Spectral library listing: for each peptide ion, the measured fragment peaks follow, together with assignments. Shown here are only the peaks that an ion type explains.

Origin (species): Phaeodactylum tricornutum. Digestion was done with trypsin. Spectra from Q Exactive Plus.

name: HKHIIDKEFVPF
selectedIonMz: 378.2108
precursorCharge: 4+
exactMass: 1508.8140
x: [110.071,120.080,166.086,193.108,248.148,258.655,263.137,266.160,315.197,385.208,403.219,498.291,501.276,516.301,574.811]
int: [22,100,9,3,4,8,5,8,3,8,3,3,4,3,3]
ann: ["immonium H","immonium F","y1","b3-H2O^2","b2-H2O","b4^2","y2","b2","b5^2","b3-H2O","b3","b4-H2O","b8^2","b4","b9^2"]
Confidence in the match: 99%